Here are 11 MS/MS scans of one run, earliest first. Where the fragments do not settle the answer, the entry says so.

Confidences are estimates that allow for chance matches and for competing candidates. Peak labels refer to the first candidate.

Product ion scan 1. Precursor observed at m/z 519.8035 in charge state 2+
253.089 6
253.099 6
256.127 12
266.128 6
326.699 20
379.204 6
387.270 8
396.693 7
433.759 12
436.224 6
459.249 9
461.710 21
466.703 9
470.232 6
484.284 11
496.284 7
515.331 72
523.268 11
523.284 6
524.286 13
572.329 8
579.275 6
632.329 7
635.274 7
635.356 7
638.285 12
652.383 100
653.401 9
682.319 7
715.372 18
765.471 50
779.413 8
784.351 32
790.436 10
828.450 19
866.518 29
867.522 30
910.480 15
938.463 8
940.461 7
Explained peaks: b3-18 = 256.127, y5^2 = 326.699, y3 = 387.270, y7^2 = 433.759, y8^2 = 484.284, a5 = 496.284, y4 = 515.331, b5 = 524.286, y5-17 = 635.356, y5 = 652.383, y6 = 765.471, y7 = 866.518, y7 M+1 = 867.522
Sequence: ATTIHQIVR (0.99)
Mods: none
Molecular formula: C45H79N15O13
Neutral mass: 1037.592 Da
Specificity: one end was not made by the enzyme

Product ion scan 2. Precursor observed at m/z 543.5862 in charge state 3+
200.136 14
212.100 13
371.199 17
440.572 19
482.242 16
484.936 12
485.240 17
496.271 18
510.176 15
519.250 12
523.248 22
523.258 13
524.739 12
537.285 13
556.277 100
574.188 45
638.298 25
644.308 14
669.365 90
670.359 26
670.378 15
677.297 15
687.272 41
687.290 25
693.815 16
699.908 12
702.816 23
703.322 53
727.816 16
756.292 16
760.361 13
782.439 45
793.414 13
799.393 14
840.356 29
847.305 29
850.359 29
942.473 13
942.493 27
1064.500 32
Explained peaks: b3 = 212.100, y3 = 371.199, y4 = 485.240, y5 = 556.277, b6 = 574.188, y6 = 669.365, b7 = 687.272, y7 = 782.439, b8 = 847.305, y8 = 942.473
Sequence: PGGC(cam)SDIC(cam)LLANSHK (0.99)
Mods: carbamidomethylation on C4 and carbamidomethylation on C8
Molecular formula: C66H109N21O23S2
Neutral mass: 1627.737 Da

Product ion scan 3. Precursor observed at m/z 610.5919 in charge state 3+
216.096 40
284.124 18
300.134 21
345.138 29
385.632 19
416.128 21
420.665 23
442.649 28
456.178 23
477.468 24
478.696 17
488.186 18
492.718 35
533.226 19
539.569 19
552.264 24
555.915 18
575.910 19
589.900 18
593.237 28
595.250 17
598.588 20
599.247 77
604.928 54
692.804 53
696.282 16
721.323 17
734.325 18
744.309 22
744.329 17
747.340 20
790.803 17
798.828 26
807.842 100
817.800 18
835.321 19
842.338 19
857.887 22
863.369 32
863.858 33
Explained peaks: nothing assigned
Sequence: unidentified
Neutral mass: 1828.754 Da

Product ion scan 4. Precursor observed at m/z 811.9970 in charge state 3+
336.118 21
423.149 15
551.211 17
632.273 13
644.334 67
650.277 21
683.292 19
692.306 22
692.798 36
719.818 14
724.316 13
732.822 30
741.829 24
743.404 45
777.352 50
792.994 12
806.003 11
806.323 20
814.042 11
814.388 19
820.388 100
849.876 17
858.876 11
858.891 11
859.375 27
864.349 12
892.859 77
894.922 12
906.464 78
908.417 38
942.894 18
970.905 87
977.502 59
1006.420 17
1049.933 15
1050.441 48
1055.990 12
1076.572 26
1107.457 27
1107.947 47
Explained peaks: b3 = 336.118, b4 = 423.149, b6 = 551.211, b7-18 = 632.273, b7 = 650.277, y6 = 692.306, y22^3 = 792.994, p-18^3 = 806.003, p-17^3 = 806.323, y15^2 = 864.349, y16^2 = 892.859, y18^2 = 970.905, y19^2 = 1006.420, y20^2 = 1049.933, y21^2 = 1107.457
Sequence: GYDSAGVGFDGGN(deam)DKDWEANAC(cam)K (0.65); GYDSAGVGFDGGNDKDWEAN(deam)AC(cam)K (0.05); something unlisted (0.30)
Neutral mass: 2432.969 Da

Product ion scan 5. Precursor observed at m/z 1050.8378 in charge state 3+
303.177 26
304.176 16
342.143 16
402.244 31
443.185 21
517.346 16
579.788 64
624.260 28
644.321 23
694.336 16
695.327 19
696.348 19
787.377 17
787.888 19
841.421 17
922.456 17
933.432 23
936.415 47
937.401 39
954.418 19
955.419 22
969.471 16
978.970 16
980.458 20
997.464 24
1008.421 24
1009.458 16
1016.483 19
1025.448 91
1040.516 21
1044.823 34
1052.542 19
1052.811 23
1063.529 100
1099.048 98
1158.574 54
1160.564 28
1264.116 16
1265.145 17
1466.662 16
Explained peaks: y2 = 303.177, b4-18 = 342.143, y3 = 402.244, b5-18 = 443.185, y10^2 = 579.788, b6 = 624.260, y12^2 = 694.336, y17^2 = 922.456, b10 = 954.418, b10 M+1 = 955.419, b11-17 = 1008.421, b11 = 1025.448, p-18^3 = 1044.823, y20^2 = 1063.529, y21^2 = 1099.048, y10 = 1158.574, y25^2 = 1264.116
Sequence: SNSATYSGSVAPANSALGQTQPSDQDTLVQR (0.90)
Mods: none
Molecular formula: C129H208N40O52
Neutral mass: 3149.492 Da
Specificity: one end was not made by the enzyme

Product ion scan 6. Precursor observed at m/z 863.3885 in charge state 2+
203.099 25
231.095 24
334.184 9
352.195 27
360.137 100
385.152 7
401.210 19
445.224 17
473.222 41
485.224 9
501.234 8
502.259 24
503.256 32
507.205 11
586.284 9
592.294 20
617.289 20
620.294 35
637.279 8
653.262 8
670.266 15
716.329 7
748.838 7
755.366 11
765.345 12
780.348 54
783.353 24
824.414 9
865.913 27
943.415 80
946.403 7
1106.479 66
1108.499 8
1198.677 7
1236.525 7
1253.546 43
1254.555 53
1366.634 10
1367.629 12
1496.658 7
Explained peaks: a2 = 203.099, b2 = 231.095, b3 = 360.137, y4 = 401.210, a4 = 445.224, b4 = 473.222, y5 = 502.259, a5 = 592.294, y6 = 617.289, b5 = 620.294, b6-18 = 765.345, y7 = 780.348, b6 = 783.353, y8 = 943.415, b7 = 946.403, y9 = 1106.479, y10-17 = 1236.525, y10 = 1253.546, y10 M+1 = 1254.555, y11 = 1366.634, y11 M+1 = 1367.629
Sequence: TEEIFYYYDTNT(-h2o)GK (0.80); TEEIFYYYDT(-h2o)NTGK (0.10); something unlisted (0.10)
Neutral mass: 1724.762 Da

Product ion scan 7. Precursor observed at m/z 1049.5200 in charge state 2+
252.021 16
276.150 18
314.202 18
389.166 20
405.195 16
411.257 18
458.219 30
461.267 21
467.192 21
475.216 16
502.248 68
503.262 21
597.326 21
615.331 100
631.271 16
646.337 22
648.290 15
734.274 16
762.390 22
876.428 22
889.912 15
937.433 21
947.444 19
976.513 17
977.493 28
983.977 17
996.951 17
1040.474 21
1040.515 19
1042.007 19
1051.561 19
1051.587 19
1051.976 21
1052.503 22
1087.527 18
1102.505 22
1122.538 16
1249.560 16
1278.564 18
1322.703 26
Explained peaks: y2 = 276.150, b3 = 314.202, int. STAE = 389.166, y3 = 405.195, b6-18 = 597.326, b6 = 615.331, y5 = 646.337, y17-18^2 = 983.977, p-18^2 = 1040.515, b10 = 1122.538
Sequence: ILSTAEYC(cam)LATTQQLEEK (0.40); something unlisted (0.60)
Neutral mass: 2097.025 Da

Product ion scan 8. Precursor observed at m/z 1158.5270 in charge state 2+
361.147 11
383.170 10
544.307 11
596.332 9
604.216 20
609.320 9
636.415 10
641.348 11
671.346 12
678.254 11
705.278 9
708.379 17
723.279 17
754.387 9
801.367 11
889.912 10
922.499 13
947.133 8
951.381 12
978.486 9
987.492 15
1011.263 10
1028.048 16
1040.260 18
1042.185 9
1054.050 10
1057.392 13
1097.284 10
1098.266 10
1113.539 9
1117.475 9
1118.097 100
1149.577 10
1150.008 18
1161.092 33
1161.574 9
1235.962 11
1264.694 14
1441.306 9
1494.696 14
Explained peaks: b5-18 = 604.216, y5 = 609.320, y6 = 708.379, b6 = 723.279, b8 = 951.381, p-17^2 = 1150.008, y12 = 1494.696
Sequence: C(cam)TC(cam)SITVEENEWVVDYALK (0.90)
Mods: carbamidomethylation on C1 and carbamidomethylation on C3
Molecular formula: C100H154N24O35S2
Neutral mass: 2315.039 Da
Specificity: one end was not made by the enzyme

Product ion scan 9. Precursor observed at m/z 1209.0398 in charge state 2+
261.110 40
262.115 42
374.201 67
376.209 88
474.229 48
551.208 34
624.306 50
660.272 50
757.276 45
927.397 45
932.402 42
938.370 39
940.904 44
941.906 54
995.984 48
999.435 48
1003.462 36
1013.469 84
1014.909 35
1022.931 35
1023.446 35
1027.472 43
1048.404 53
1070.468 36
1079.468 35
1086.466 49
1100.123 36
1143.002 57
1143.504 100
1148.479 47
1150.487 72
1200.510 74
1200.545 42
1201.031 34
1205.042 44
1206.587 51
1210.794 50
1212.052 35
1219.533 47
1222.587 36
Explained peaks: y4 = 374.201, y6 = 624.306, b15-17^2 = 932.402, b15^2 = 940.904, y9 = 1013.469, b8 = 1048.404, b17-17^2 = 1070.468, b19^2 = 1143.002, b19^2 M+1 = 1143.504, p-17^2 = 1200.510
Sequence: SYDFEFMQVEKPYESYIGAN (0.50); something unlisted (0.50)
Neutral mass: 2416.065 Da

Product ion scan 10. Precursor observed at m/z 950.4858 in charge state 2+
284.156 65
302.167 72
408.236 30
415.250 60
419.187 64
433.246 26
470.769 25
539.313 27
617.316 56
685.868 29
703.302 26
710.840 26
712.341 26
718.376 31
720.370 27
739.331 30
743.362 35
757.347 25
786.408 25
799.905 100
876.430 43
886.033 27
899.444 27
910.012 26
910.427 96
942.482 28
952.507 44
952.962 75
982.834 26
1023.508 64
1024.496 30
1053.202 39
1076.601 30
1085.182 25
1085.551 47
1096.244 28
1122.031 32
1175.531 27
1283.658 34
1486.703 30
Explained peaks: b3-18 = 284.156, b3 = 302.167, b4 = 415.250, y3 = 419.187, b6 = 617.316, y12^2 = 743.362, y13^2 = 799.905, y7 = 910.427, y8 = 1023.508, y10 = 1283.658
Sequence: STLIN(deam)SLFLTNLYEDR (0.60); something unlisted (0.40)
Neutral mass: 1898.957 Da

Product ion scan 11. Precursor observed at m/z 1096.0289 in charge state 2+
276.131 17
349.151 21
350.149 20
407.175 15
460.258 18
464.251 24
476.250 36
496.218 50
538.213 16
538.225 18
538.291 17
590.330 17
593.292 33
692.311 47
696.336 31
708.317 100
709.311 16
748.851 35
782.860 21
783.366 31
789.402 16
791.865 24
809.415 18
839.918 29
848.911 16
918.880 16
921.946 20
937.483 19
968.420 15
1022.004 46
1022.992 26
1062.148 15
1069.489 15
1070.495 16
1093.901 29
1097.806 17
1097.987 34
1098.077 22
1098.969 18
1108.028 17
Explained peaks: y3 = 349.151, int. SLFQ = 476.250, y4 = 496.218, b6 = 593.292, y6 = 696.336, b7 = 708.317, y7 = 809.415, y8 = 937.483, b9 = 968.420, b10 = 1069.489, b10 M+1 = 1070.495
Sequence: AVTGYTDPYTGQQISLFQAM (0.90)
Mods: none
Molecular formula: C98H147N23O32S
Neutral mass: 2190.043 Da
Specificity: one end was not made by the enzyme

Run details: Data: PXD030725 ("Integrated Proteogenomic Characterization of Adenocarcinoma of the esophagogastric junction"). Species: Homo sapiens. The sample: material: esophagogastric junction tissue. Digested with trypsin. Spectrometer: autoflex.